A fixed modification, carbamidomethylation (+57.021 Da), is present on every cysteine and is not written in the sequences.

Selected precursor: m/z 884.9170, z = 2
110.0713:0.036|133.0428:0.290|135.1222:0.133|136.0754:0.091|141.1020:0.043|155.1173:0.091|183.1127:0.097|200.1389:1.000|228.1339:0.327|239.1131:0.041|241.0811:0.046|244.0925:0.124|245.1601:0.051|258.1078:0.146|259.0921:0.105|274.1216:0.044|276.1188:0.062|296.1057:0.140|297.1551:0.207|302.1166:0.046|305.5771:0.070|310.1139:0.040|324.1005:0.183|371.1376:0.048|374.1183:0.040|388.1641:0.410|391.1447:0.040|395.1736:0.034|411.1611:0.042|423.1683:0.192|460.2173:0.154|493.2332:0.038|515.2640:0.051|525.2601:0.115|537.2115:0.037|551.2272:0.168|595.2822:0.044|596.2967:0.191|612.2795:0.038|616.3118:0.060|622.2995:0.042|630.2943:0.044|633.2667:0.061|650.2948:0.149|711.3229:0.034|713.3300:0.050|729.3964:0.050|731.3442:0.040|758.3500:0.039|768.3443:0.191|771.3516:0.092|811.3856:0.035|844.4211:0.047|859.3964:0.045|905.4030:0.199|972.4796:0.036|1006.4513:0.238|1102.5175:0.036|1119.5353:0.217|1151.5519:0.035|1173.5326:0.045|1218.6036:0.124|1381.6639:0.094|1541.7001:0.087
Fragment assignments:
* 276.1188 = y(2)
* 391.1447 = y(3)
* 525.2601 = y(4)
* 596.2967 = y(5)
* 711.3229 = y(6)
* 768.3443 = y(7)
* 905.4030 = y(8)
* 1006.4513 = y(9)
* 1119.5353 = y(10)
* 1218.6036 = y(11)
* 1381.6639 = y(12)
* 1541.7001 = y(13)
* 771.3516 = y(13)++
* 228.1339 = b(2)
* 388.1641 = b(3)
* 551.2272 = b(4)
* 650.2948 = b(5)
* 1173.5326 = b(10)
* 811.3856 = b(14)++
* 258.1078 = y(2)-H2O
* 259.0921 = y(2)-NH3
* 374.1183 = y(3)-NH3
* 1102.5175 = y(10)-NH3
* 371.1376 = b(3)-NH3
* 633.2667 = b(5)-NH3
* 200.1389 = a(2)
* 622.2995 = a(5)
* 239.1131 = internal TH
* 244.0925 = internal DQ
* 274.1216 = internal IC
* 296.1057 = internal CY-CO
* 310.1139 = internal HGD
* 324.1005 = internal CY
* 411.1611 = internal THGD
* 423.1683 = internal CYV
* 110.0713 = immonium H
* 133.0428 = immonium C(cam)
* 136.0754 = immonium Y
Top hit: NICYVITHGDAK[Label:13C(6)]DQE (confidence 99%)
Mods: a heavy SILAC label on K12
Elemental formula: C68[13C]6H115N21O27S
Error: +0.1 ppm
Cleavages seen: 13 of 14
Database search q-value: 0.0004
Order taken from the database: N1-I2

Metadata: Sample source (organism): Mus musculus. Sample conditions: treatment: pulsed SILAC heavy lysine diet. enzyme=trypsin. Spectra were acquired by HCD fragmentation.